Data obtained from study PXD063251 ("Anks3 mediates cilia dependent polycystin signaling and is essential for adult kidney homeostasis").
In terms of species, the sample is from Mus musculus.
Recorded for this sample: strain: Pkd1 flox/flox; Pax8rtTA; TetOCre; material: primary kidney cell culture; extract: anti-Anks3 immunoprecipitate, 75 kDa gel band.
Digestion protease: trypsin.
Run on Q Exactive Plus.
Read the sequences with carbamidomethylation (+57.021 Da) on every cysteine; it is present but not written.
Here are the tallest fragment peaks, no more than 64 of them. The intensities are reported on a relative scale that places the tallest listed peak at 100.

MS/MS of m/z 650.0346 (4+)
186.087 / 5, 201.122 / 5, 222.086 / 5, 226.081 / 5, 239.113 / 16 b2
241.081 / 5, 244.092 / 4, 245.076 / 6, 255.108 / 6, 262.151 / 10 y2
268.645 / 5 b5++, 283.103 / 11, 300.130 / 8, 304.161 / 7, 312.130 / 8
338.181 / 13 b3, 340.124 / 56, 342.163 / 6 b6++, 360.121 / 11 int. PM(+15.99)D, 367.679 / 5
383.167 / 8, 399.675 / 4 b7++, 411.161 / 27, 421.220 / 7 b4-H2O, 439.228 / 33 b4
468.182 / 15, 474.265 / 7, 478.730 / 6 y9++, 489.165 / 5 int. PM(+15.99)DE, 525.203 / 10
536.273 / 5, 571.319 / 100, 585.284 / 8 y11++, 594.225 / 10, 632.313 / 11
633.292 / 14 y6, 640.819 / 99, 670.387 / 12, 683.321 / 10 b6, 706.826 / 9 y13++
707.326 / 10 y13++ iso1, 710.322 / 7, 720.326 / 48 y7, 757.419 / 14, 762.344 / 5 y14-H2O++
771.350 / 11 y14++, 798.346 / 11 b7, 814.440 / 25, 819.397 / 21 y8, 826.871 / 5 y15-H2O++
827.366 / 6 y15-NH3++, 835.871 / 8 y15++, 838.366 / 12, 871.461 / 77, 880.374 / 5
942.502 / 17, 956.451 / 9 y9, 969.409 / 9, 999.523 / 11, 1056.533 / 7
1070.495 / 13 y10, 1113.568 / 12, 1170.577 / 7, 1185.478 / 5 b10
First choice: THVTPM(+15.99)DEEENEVNHVSGGQESR [almost certain]
Molecular formula: C103H161N33O44S
Monoisotopic mass: 2596.1096 Da
Precursor mass error: -0.1 ppm
Explained intensity: 33%
Bond coverage: 16 of 22
Protein: WD repeat-containing protein 48 (Wdr48, Q8BH57)
Measured neutral mass: 2596.109 Da
Residues whose order the peaks leave open: T1-H2, N11-E12, G18-E21, S22-R23